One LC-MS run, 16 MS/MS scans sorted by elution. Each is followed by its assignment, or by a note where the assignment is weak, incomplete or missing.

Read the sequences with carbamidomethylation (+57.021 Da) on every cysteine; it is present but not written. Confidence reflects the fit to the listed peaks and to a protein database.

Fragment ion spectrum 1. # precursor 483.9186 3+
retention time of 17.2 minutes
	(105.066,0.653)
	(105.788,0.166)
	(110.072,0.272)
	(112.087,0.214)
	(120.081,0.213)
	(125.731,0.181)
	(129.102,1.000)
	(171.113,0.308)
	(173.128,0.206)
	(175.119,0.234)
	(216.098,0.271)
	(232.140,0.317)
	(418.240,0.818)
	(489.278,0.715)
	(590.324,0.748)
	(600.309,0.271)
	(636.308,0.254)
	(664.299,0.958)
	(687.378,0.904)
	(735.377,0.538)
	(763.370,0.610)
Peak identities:
* 175.119 = y(1)
* 232.140 = y(2)
* 418.240 = y(4)
* 489.278 = y(5)
* 590.324 = y(6)
* 687.378 = y(7)
* 216.098 = b(2)
* 664.299 = b(5)
* 763.370 = b(6)
* 636.308 = a(5)
* 735.377 = a(6)
* 112.087 = immonium R-NH3
Peptide: SQYREVPTASVGR (99%)
PTMs: none
Chemical formula: C61H100N20O21
Calculated mass: 1448.7372 Da
Backbone bonds with an ion: 8 of 12
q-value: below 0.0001
Measured neutral mass: 1448.734 Da
Residues whose order the peaks leave open: S1-Q2, Y3-E5, S10-V11

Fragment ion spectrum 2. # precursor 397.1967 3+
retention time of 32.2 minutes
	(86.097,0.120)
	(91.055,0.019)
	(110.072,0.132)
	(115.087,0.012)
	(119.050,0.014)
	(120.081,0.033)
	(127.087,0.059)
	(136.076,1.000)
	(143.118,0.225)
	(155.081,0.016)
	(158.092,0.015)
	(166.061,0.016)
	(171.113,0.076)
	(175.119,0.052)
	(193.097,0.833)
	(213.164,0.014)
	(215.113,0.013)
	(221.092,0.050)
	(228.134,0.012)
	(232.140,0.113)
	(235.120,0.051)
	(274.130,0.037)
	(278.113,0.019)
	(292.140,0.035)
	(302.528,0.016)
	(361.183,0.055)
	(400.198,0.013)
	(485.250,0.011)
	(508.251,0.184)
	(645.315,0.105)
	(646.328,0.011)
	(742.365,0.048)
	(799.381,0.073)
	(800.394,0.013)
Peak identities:
* 175.119 = y(1)
* 232.140 = y(2)
* 361.183 = y(3)
* 508.251 = y(4)
* 645.315 = y(5)
* 742.365 = y(6)
* 799.381 = y(7)
* 400.198 = y(7) 2+
* 485.250 = y(9) 2+
* 221.092 = b(2)
* 278.113 = b(3)
* 158.092 = y(1)-NH3
* 215.113 = y(2)-NH3
* 193.097 = a(2)
* 127.087 = internal GP-CO
* 143.118 = internal GL-CO
* 155.081 = internal GP
* 171.113 = internal GL
* 228.134 = internal GLG
* 235.120 = internal PH
* 292.140 = internal GPH
* 86.097 = immonium L/I
* 110.072 = immonium H
* 120.081 = immonium F
* 136.076 = immonium Y
Peptide: GYGLGPHFEGR (99%)
PTMs: none
Chemical formula: C54H76N16O15
Calculated mass: 1188.5676 Da
Backbone bonds with an ion: 9 of 10
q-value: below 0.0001
Measured neutral mass: 1188.568 Da
Residues whose order the peaks leave open: G1-Y2

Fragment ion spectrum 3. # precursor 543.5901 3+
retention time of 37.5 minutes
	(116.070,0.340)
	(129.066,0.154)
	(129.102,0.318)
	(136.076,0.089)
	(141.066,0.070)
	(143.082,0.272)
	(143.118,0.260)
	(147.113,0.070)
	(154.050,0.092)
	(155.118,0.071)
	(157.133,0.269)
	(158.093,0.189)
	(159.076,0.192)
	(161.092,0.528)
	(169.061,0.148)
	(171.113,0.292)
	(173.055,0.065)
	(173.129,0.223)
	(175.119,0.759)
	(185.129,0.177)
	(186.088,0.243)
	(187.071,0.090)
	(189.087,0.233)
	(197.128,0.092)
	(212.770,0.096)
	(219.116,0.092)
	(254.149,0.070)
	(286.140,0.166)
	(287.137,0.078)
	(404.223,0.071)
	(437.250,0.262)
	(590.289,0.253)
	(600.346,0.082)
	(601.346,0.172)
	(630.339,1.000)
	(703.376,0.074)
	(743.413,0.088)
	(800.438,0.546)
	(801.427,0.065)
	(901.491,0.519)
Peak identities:
* 175.119 = y(1)
* 437.250 = y(3)
* 189.087 = b(2)
* 158.093 = y(1)-NH3
* 161.092 = a(2)
* 136.076 = immonium Y
Peptide: TSM[Oxidation]VEELDRDYVR (90%)
PTMs: oxidation on M3
Chemical formula: C67H109N19O26S
Calculated mass: 1627.7512 Da
Backbone bonds with an ion: 3 of 12
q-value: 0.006
Measured neutral mass: 1627.748 Da
Residues whose order the peaks leave open: T1-S2, M3-D10, Y11-V12

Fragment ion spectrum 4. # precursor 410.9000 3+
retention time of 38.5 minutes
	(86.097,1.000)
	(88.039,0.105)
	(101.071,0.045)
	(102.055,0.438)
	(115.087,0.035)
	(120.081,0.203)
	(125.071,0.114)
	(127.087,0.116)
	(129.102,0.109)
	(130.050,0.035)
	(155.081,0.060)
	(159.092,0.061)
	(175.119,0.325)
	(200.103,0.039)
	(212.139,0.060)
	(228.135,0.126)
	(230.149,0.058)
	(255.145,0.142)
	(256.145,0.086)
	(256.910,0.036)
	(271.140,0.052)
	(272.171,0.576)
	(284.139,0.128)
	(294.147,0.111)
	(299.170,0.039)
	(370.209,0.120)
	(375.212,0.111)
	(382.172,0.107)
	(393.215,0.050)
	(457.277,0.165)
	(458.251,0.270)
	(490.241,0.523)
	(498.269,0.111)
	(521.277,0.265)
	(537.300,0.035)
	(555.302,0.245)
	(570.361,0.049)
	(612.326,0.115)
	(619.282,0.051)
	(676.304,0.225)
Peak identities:
* 294.147 = y(2)
* 393.215 = y(3)
* 521.277 = y(5)
* 228.135 = b(2)
* 299.170 = b(3)
* 370.209 = b(4)
* 498.269 = b(6)
* 129.102 = y(1)-H2O
* 230.149 = y(2)-CH4SO
* 457.277 = y(5)-CH4SO
* 570.361 = y(6)-CH4SO
* 458.251 = y(10)-NH3 2+
* 200.103 = internal AAG
* 271.140 = internal QAA
* 86.097 = immonium L/I
* 101.071 = immonium Q
Peptide: VQAAGAVIGAVM[Oxidation]K (99%)
PTMs: oxidation on M12
Chemical formula: C53H95N15O16S
Calculated mass: 1229.6802 Da
Backbone bonds with an ion: 7 of 12
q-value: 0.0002
Measured neutral mass: 1229.678 Da
Residues whose order the peaks leave open: V1-Q2, G5-A6, V7-I8, G9-A10, M12-K13
Another precursor seems to contribute: RAFDEGPWPR [z=3] - y(1) 175.119, y(2) 272.171, b(3) 375.212, b(4) 490.241, y(4) 555.302, y(5) 612.326, b(5) 619.282, b(6) 676.304

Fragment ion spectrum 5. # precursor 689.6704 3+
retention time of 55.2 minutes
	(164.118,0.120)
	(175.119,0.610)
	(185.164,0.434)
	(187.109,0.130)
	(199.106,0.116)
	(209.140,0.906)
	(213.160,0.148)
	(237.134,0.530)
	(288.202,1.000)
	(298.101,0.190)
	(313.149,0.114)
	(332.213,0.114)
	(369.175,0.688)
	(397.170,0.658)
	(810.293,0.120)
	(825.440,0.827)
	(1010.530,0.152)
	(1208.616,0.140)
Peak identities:
* 175.119 = y(1)
* 825.440 = y(7)
* 1010.530 = y(9)
* 1208.616 = y(11)
* 298.101 = b(3)
* 397.170 = b(4)
* 369.175 = a(4)
* 313.149 = internal PTN
Peptide: [Gln->pyro-Glu]-QADVVYAEPTNAPPHGYVR (90%)
PTMs: cyclisation to pyroglutamate on the N-terminus
Chemical formula: C93H135N25O29
Calculated mass: 2065.9858 Da
Backbone bonds with an ion: 6 of 18
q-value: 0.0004
Measured neutral mass: 2065.989 Da
Residues whose order the peaks leave open: Q1-D3, V5-E8, P9-T10, N11-A12, P13-V18

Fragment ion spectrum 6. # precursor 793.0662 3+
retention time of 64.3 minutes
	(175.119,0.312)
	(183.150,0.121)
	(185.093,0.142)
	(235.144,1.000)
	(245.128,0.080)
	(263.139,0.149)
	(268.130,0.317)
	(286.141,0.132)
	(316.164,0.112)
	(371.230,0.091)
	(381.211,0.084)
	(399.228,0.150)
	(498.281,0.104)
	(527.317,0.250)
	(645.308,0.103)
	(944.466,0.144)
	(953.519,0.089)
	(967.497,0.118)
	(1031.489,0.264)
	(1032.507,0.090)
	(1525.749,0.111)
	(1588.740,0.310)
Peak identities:
* 175.119 = y(1)
* 498.281 = y(4)
* 645.308 = y(5)
* 944.466 = y(8)
* 1031.489 = y(9)
* 1588.740 = y(14)
* 263.139 = b(2)
* 967.497 = y(9)-CH4SO
* 245.128 = b(2)-H2O
* 235.144 = a(2)
* 185.093 = internal PS
* 268.130 = internal PST-H2O
* 286.141 = internal PST
* 527.317 = internal PSTLK
Peptide: VYPSTLKPISEMSGELM[Oxidation]SHVR (90%)
PTMs: oxidation on M17
Chemical formula: C103H169N27O33S2
Calculated mass: 2376.1818 Da
Backbone bonds with an ion: 7 of 20
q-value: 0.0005
Measured neutral mass: 2376.177 Da
Residues whose order the peaks leave open: V1-Y2, P3-K7, P8-M12, G14-L16, S18-V20

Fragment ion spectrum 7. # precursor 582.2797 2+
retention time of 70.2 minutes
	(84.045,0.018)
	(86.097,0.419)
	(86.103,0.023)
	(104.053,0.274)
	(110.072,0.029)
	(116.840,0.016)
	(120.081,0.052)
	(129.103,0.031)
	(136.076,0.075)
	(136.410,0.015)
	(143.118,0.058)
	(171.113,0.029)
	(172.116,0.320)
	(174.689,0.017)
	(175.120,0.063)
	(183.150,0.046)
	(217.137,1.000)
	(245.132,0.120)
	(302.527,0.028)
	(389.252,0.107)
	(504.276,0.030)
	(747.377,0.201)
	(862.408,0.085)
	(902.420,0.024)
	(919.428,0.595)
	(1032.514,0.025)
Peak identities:
* 504.276 = y(4)
* 919.428 = y(7)
* 1032.514 = y(8)
* 245.132 = b(2)
* 129.103 = y(1)-H2O
* 217.137 = a(2)
* 84.045 = immonium Q-NH3
* 86.097 = immonium L/I
* 104.053 = immonium M
* 110.072 = immonium H
* 136.076 = immonium Y
Peptide: MLDHYQQTK (90%)
PTMs: none
Chemical formula: C50H78N14O16S
Calculated mass: 1162.5441 Da
Backbone bonds with an ion: 3 of 8
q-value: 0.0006
Measured neutral mass: 1162.545 Da
Residues whose order the peaks leave open: D3-Y5, Q6-K9

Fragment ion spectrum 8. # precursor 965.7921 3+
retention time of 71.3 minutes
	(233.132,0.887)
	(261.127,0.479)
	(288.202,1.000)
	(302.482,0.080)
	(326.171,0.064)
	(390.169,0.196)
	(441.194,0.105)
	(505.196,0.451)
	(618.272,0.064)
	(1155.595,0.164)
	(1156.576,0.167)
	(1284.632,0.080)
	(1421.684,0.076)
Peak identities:
* 288.202 = y(2)
* 1155.595 = y(11)
* 1284.632 = y(12)
* 1421.684 = y(13)
* 261.127 = b(2)
* 390.169 = b(3)
* 505.196 = b(4)
* 618.272 = b(5)
* 326.171 = b(3)-CH4SO
* 233.132 = a(2)
Peptide: M[Oxidation]LEDLGISVEFSHHEGGPGQNEIDLR (90%)
PTMs: oxidation on M1
Chemical formula: C123H191N35O44S
Calculated mass: 2894.3505 Da
Backbone bonds with an ion: 8 of 25
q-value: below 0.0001
Measured neutral mass: 2894.354 Da
Residues whose order the peaks leave open: M1-L2, G6-H13, G16-D24, L25-R26

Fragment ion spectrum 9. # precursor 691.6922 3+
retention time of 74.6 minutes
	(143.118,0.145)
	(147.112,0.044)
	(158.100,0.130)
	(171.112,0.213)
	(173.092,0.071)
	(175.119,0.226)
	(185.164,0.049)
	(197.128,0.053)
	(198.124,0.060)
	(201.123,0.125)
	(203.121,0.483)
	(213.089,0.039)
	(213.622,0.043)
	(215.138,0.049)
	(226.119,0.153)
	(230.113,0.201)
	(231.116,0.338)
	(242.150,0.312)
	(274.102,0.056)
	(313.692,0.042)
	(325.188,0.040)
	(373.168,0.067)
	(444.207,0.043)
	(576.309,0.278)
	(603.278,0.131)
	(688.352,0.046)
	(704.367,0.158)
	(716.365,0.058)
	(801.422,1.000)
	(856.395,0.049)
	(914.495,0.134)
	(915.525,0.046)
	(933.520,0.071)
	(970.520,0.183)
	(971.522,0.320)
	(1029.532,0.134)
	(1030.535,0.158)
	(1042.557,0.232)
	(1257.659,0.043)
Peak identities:
* 175.119 = y(1)
* 576.309 = y(6)
* 704.367 = y(7)
* 801.422 = y(8)
* 1029.532 = y(10)
* 971.522 = y(19) 2+
* 231.116 = b(2)
* 603.278 = b(6)
* 716.365 = b(7)
* 203.121 = a(2)
* 143.118 = internal GL-CO
* 171.112 = internal GL
* 197.128 = internal IT-H2O
* 198.124 = internal PQ-CO
* 201.123 = internal VT
* 215.138 = internal IT
* 226.119 = internal PQ
* 230.113 = internal TQ
* 274.102 = internal TGD
* 373.168 = internal VTGD
* 444.207 = internal TQVD
* 1030.535 = y(10) M+1
Peptide: MVVTGDITQVDLPQGSSGLR (99%)
PTMs: none
Chemical formula: C87H149N25O31S
Calculated mass: 2072.0572 Da
Backbone bonds with an ion: 9 of 19
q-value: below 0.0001
Measured neutral mass: 2072.055 Da
Residues whose order the peaks leave open: V3-D6, T8-V10, D11-L12, G15-L19

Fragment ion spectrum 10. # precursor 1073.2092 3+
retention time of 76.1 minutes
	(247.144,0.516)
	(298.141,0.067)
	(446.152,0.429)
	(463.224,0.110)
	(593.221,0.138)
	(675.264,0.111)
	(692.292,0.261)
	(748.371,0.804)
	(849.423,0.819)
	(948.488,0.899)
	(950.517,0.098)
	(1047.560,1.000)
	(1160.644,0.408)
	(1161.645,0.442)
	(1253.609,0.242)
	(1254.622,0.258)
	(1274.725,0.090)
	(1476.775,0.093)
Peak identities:
* 748.371 = y(6)
* 849.423 = y(7)
* 948.488 = y(8)
* 1047.560 = y(9)
* 1160.644 = y(10)
* 247.144 = b(2)
* 463.224 = b(4)
* 692.292 = b(6)
* 675.264 = b(6)-NH3
* 298.141 = internal PEA
* 446.152 = internal TDND
* 1161.645 = y(10) M+1
Peptide: VFTDNDPEASTRPLAQSDIIVVTPYNAQR (90%)
PTMs: none
Chemical formula: C140H221N39O48
Calculated mass: 3216.6051 Da
Backbone bonds with an ion: 8 of 28
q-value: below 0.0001
Measured neutral mass: 3216.606 Da
Residues whose order the peaks leave open: V1-F2, T3-D4, N5-D6, P7-I19, P24-R29

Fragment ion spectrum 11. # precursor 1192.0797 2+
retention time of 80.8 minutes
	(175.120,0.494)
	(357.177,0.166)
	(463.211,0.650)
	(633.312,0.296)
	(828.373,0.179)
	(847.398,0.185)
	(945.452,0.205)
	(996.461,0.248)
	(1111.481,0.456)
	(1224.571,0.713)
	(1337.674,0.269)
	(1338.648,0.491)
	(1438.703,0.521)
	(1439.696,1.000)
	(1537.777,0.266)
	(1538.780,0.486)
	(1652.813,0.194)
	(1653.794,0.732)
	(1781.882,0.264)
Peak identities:
* 175.120 = y(1)
* 463.211 = y(4)
* 633.312 = y(6)
* 996.461 = y(9)
* 1111.481 = y(10)
* 1224.571 = y(11)
* 1337.674 = y(12)
* 1438.703 = y(13)
* 1537.777 = y(14)
* 1652.813 = y(15)
* 945.452 = b(9)
* 828.373 = b(8)-H2O
* 357.177 = internal EAVG
* 1538.780 = y(14) M+1
Peptide: LSDGTEKDVTIIDSFEAVGACR (90%)
PTMs: only the fixed ones
Chemical formula: C100H163N27O38S
Calculated mass: 2382.1373 Da
Backbone bonds with an ion: 10 of 21
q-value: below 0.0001
Measured neutral mass: 2382.145 Da
Residues whose order the peaks leave open: L1-K7, S14-E16, A17-V18, G19-C21

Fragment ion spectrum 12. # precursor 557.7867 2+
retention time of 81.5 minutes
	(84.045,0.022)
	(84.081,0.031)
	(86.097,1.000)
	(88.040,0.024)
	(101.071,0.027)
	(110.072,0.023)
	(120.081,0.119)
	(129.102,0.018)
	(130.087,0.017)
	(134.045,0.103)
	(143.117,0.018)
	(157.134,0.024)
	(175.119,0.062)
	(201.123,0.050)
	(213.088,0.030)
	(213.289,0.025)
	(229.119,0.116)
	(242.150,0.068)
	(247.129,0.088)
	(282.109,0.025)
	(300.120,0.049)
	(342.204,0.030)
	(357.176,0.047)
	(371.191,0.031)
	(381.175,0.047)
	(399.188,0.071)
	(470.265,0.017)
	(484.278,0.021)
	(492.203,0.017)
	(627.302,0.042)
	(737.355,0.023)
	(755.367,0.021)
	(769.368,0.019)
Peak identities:
* 134.045 = y(1)
* 247.129 = y(2)
* 229.119 = b(2)
* 342.204 = b(3)
* 470.265 = b(4)
* 769.368 = b(7)
* 627.302 = y(6)-H2O
* 755.367 = y(7)-H2O
* 201.123 = a(2)
* 213.088 = internal PD
* 242.150 = internal IQ
* 282.109 = internal PDS-H2O
* 300.120 = internal PDS
* 357.176 = internal DIQ
* 399.188 = internal PDSV
* 84.045 = immonium Q-NH3
* 86.097 = immonium L/I
* 88.040 = immonium D
* 101.071 = immonium Q
Peptide: IDIQPDSVLD (99%)
PTMs: none
Chemical formula: C48H79N11O19
Calculated mass: 1113.5554 Da
Backbone bonds with an ion: 6 of 9
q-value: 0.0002
Measured neutral mass: 1113.559 Da
Residues whose order the peaks leave open: I1-D2, P5-S7

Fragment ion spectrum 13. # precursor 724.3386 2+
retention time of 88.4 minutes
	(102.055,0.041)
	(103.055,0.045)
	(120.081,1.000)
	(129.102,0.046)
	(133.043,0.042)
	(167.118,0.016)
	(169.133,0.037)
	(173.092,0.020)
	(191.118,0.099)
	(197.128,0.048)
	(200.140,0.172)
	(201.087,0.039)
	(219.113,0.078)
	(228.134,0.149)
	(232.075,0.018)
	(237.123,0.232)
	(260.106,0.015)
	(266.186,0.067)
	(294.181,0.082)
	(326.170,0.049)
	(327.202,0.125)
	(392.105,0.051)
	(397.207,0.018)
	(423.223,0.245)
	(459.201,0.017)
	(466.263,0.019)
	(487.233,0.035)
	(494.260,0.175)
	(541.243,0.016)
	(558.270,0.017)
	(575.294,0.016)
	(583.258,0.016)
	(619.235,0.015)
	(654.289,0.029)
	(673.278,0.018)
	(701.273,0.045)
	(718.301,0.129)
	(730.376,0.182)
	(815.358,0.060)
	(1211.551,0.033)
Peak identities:
* 237.123 = y(2)
* 730.376 = y(7)
* 228.134 = b(2)
* 327.202 = b(3)
* 487.233 = b(4)
* 558.270 = b(5)
* 718.301 = b(6)
* 815.358 = b(7)
* 1211.551 = b(11)
* 219.113 = y(2)-H2O
* 541.243 = b(5)-NH3
* 701.273 = b(6)-NH3
* 200.140 = a(2)
* 169.133 = internal PV-CO
* 173.092 = internal EA-CO
* 197.128 = internal PV
* 201.087 = internal EA
* 232.075 = internal CA
* 260.106 = internal VC
* 294.181 = internal PPV
* 326.170 = internal PVE
* 392.105 = internal CAC
* 397.207 = internal PVEA
* 423.223 = internal PPVE
* 494.260 = internal PPVEA
* 102.055 = immonium E
* 120.081 = immonium F
* 133.043 = immonium C(cam)
Peptide: NLVCACPPVEAFA (99%)
PTMs: only the fixed ones
Chemical formula: C63H98N16O19S2
Calculated mass: 1446.6636 Da
Backbone bonds with an ion: 7 of 12
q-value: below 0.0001
Measured neutral mass: 1446.663 Da
Residues whose order the peaks leave open: N1-L2, P8-A11, F12-A13

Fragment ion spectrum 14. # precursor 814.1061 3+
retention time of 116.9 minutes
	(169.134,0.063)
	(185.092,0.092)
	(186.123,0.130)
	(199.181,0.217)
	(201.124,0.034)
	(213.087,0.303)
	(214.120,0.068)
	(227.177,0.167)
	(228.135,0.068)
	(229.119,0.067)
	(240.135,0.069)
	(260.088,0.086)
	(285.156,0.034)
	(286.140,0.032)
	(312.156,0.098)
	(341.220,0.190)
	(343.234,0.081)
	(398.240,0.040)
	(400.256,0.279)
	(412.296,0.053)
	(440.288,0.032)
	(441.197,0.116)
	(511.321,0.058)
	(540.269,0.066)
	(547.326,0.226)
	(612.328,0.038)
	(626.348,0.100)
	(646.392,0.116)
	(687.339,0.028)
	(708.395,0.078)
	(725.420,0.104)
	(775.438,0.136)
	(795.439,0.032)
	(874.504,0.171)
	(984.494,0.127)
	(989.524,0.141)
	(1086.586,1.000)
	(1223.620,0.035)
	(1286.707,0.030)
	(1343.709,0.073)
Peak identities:
* 343.234 = y(3)
* 400.256 = y(4)
* 547.326 = y(5)
* 646.392 = y(6)
* 775.438 = y(7)
* 874.504 = y(8)
* 989.524 = y(9)
* 1086.586 = y(10)
* 1286.707 = y(12)
* 1343.709 = y(13)
* 227.177 = b(2)
* 341.220 = b(3)
* 440.288 = b(4)
* 511.321 = b(5)
* 626.348 = b(6)
* 725.420 = b(7)
* 984.494 = b(10)
* 708.395 = b(7)-NH3
* 795.439 = b(8)-NH3
* 1223.620 = b(13)-H2O
* 199.181 = a(2)
* 185.092 = internal PD-CO
* 186.123 = internal NV-CO
* 201.124 = internal SL
* 213.087 = internal PD
* 214.120 = internal NV
* 228.135 = internal LN
* 229.119 = internal DL
* 260.088 = internal SGD
* 285.156 = internal NVA
* 286.140 = internal VAD
* 312.156 = internal PDV
* 398.240 = internal LNVA
* 441.197 = internal PDVE
* 540.269 = internal PDVEV
* 687.339 = internal PDVEVF
Peptide: ILNVADVSGDLGSLPDVEVFGPVK (50%); or ILNVADVSGDIGSLPDVEVFGPVK (50%)
Measured neutral mass: 2439.296 Da

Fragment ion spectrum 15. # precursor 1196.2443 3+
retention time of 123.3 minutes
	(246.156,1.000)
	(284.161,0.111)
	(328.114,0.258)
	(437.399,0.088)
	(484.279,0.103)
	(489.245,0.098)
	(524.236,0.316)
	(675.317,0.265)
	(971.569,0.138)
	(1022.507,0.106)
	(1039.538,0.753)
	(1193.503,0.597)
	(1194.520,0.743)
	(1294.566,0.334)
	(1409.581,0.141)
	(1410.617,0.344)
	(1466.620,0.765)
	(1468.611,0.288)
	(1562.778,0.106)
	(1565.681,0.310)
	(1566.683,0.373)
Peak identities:
* 246.156 = y(2)
* 489.245 = y(5)
* 675.317 = y(6)
* 1193.503 = y(10)
* 1294.566 = y(11)
* 1409.581 = y(12)
* 1466.620 = y(13)
* 1565.681 = y(14)
* 1039.538 = b(10)
* 1022.507 = b(10)-NH3
* 1562.778 = b(15)-H2O
* 328.114 = internal PDD
* 1566.683 = y(14) M+1
Peptide: IGVLDQADNLPDDLTISAAVVGDTPEYEWAGDAR (90%)
PTMs: none
Chemical formula: C156H240N40O57
Calculated mass: 3585.7111 Da
Backbone bonds with an ion: 9 of 33
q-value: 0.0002
Measured neutral mass: 3585.711 Da
Residues whose order the peaks leave open: I1-L10, P11-V20, P25-E28, A30-D32, A33-R34

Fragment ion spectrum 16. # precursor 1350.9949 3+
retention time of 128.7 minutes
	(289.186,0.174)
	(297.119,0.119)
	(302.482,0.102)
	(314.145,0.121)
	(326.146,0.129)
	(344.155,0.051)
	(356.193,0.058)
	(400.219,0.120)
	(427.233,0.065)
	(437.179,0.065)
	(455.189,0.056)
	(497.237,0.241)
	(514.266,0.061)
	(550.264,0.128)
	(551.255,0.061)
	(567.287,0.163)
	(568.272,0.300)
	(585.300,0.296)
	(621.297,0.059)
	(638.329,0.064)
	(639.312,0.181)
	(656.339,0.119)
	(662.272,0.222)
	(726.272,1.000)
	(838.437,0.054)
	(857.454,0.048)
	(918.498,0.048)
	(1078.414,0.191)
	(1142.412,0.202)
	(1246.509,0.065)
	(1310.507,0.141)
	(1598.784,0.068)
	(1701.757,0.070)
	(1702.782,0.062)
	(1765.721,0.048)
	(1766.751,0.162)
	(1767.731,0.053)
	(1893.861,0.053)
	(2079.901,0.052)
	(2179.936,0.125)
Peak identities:
* 726.272 = y(7)
* 1142.412 = y(11)
* 1310.507 = y(13)
* 1765.721 = y(17)
* 1893.861 = y(18)
* 2079.901 = y(20)
* 400.219 = b(4)
* 514.266 = b(5)
* 585.300 = b(6)
* 656.339 = b(7)
* 1078.414 = y(11)-CH4SO
* 1246.509 = y(13)-CH4SO
* 497.237 = b(5)-NH3
* 567.287 = b(6)-H2O
* 568.272 = b(6)-NH3
* 638.329 = b(7)-H2O
* 639.312 = b(7)-NH3
* 838.437 = b(9)-H2O
* 314.145 = internal QNA
* 344.155 = internal NAAS
* 356.193 = internal LQN
* 427.233 = internal ALQN
Peptide: SALQNAASIAALFLTTEAVVADKPEKTPAPM[Oxidation]GDPSGGM[Oxidation]DF (90%)
PTMs: oxidation on M31 and oxidation on M38
Chemical formula: C176H280N44O61S2
Calculated mass: 4049.9602 Da
Backbone bonds with an ion: 10 of 39
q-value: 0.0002
Measured neutral mass: 4049.963 Da
Residues whose order the peaks leave open: S1-Q4, S8-V20, A21-D22, P24-T27, P28-A29, P30-D33, P34-F40

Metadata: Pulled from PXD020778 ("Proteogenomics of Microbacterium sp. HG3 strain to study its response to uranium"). The sample was obtained from Microbacterium sp. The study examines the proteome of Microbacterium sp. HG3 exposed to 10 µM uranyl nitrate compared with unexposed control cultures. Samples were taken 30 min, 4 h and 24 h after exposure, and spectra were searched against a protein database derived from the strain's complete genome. Sample details: strain: HG3. Protease used: trypsin. Recorded on Q Exactive HF.